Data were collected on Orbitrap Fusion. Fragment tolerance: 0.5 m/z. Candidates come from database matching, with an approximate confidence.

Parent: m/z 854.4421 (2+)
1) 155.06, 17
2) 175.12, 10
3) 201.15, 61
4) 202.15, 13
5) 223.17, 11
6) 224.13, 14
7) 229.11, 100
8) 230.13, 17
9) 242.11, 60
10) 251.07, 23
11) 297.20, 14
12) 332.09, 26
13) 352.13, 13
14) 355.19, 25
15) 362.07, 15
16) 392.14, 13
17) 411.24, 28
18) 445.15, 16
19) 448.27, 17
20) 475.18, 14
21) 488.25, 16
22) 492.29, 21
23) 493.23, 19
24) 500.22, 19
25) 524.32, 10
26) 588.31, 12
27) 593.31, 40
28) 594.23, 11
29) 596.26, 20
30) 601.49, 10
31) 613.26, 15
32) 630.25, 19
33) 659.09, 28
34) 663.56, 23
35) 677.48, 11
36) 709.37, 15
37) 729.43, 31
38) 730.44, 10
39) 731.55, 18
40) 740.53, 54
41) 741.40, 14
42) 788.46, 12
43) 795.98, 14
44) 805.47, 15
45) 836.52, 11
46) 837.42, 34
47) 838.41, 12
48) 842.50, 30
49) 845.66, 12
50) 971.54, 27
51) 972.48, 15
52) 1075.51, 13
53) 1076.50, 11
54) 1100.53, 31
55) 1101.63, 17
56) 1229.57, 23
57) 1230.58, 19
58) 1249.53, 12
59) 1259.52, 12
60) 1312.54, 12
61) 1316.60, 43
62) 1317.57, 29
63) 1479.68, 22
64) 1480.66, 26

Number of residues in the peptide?
The peptide is 14 residues long.

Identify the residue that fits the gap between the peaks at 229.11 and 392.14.
Spacing 163.03 -> tyrosine (Y), residue mass 163.06.

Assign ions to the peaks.
m/z 155.06: y(1) +K[Label:13C(6)15N(2)]
m/z 242.11: y(2) +S
m/z 355.19: y(3) +I
m/z 492.29: y(4) +H
m/z 593.31: y(5) +T
m/z 729.43: y(6) +K[Label:13C(6)15N(2)]
m/z 842.50: y(7) +L
m/z 971.54: y(8) +E
m/z 1100.53: y(9) +E
m/z 1229.57: y(10) +E
m/z 1316.60: y(11) +S
m/z 659.09: y(11)++
m/z 1479.68: y(12) +Y
m/z 740.53: y(12)++
m/z 229.11: b(2) +VE
m/z 392.14: b(3) +Y
m/z 677.48: b(11)++
m/z 224.13: y(2)-H2O
m/z 475.18: y(4)-NH3
m/z 201.15: a(2)
m/z 845.66: parent-H2O++
m/z 594.23: y(5) isotope
m/z 730.44: y(6) isotope
m/z 972.48: y(8) isotope
m/z 1101.63: y(9) isotope
m/z 1230.58: y(10) isotope
m/z 1317.57: y(11) isotope

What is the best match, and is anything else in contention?
VEYSEEELK[Label:13C(6)15N(2)]THISK[Label:13C(6)15N(2)]
Chance of being right: 99%

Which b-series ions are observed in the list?
b2, b3 and b11.

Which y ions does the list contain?
y1, y2, y3, y4, y5, y6, y7, y8, y9, y10, y11 and y12.

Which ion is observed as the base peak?
Peak m/z 229.11 -> b(2): the first 2 residues (VE), charge 1+.